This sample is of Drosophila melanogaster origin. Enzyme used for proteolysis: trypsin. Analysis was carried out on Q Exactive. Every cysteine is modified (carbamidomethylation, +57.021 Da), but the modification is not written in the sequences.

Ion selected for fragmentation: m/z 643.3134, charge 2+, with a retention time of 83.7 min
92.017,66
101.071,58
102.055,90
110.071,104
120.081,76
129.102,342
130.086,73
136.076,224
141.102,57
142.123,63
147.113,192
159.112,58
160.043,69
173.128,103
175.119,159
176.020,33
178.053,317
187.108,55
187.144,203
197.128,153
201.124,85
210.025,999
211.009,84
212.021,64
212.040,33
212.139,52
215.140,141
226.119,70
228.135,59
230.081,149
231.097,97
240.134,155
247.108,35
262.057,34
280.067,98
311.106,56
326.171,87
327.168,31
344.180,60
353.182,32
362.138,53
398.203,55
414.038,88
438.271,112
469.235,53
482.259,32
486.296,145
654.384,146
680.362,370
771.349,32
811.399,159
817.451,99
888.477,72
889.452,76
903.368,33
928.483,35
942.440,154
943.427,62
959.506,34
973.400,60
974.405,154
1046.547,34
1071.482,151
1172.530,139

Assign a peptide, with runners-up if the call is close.
ITEMMPTTYAK
Confidence: firm

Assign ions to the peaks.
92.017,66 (?)
101.071,58 (?)
102.055,90 (imm(E))
110.071,104 (?)
120.081,76 (?)
129.102,342 (y1-H2O)
130.086,73 (y1-NH3)
136.076,224 (imm(Y))
141.102,57 (?)
142.123,63 (?)
147.113,192 (y1)
159.112,58 (?)
160.043,69 (?)
173.128,103 (?)
175.119,159 (?)
176.020,33 (?)
178.053,317 (?)
187.108,55 (?)
187.144,203 (a2)
197.128,153 (b2-H2O)
201.124,85 (y2-NH3)
210.025,999 (?)
211.009,84 (?)
212.021,64 (?)
212.040,33 (?)
212.139,52 (?)
215.140,141 (b2)
226.119,70 (?)
228.135,59 (?)
230.081,149 (?)
231.097,97 (?)
240.134,155 (?)
247.108,35 (?)
262.057,34 (?)
280.067,98 (?)
311.106,56 (?)
326.171,87 (b3-H2O)
327.168,31 (?)
344.180,60 (b3)
353.182,32 (?)
362.138,53 (internal TEM)
398.203,55 (?)
414.038,88 (?)
438.271,112 (?)
469.235,53 (?)
482.259,32 (y4)
486.296,145 (?)
654.384,146 (?)
680.362,370 (y6)
771.349,32 (?)
811.399,159 (y7)
817.451,99 (?)
888.477,72 (?)
889.452,76 (?)
903.368,33 (?)
928.483,35 (?)
942.440,154 (y8)
943.427,62 (?)
959.506,34 (?)
973.400,60 (?)
974.405,154 (?)
1046.547,34 (?)
1071.482,151 (y9)
1172.530,139 (y10)

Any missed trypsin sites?
No missed cleavages.

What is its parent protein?
Nuclear cap-binding protein subunit 1 (Cbp80, Q7K4N3), residues 468 to 478.